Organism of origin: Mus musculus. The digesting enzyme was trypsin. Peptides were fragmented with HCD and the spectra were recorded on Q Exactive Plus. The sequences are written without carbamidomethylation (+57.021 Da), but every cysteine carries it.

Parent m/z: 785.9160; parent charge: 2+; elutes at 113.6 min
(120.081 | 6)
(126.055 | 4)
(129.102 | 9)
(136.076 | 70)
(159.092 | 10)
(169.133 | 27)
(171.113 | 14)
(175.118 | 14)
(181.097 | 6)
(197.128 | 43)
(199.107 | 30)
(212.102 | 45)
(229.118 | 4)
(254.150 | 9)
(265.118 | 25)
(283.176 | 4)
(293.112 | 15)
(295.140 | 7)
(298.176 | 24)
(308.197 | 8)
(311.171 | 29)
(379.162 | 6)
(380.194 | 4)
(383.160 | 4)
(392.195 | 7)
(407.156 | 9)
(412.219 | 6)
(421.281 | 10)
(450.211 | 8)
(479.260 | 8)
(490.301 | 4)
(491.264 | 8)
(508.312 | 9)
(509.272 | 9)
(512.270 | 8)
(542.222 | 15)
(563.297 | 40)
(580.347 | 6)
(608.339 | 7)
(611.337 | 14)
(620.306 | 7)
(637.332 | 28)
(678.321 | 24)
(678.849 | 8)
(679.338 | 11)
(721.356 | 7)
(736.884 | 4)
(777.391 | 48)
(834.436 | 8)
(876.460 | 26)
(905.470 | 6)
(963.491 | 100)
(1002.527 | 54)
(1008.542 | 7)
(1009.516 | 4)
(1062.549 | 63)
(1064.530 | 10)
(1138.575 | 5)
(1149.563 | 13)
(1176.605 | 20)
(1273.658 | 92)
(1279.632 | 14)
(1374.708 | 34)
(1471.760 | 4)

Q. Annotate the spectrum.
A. 175.118: y1; 876.460: y7; 963.491: y8; 1176.605: y10; 1273.658: y11; 637.332: y11++; 1374.708: y12; 1471.760: y13; 197.128: b2; 298.176: b3; 509.272: b5; 608.339: b6; 678.849: y12-H2O++; 679.338: y12-NH3++; 491.264: b5-H2O; 169.133: a2; 580.347: a6; 171.113: int. PT-CO; 181.097: int. PT-H2O; 199.107: int. PT; 212.102: int. PN; 229.118: int. DL; 311.171: int. PNV; 412.219: int. TPNV

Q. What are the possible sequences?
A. VPTPNVSIVDLTCR (prob. 0.95); or VPTPNVSVIDLTCR (prob. 0.05)
The peaks leave doubt about the order of one residue pair.
Likely co-fragmented peptide: YEGGYPALTEVMNK, 2+, precursor 786.37. Ions: 293.112: b2; 392.195: y3; 407.156: b4; 620.306: y5; 721.356: y6; 834.436: y7; 905.470: y8; 1002.527: y9; 1279.632: y12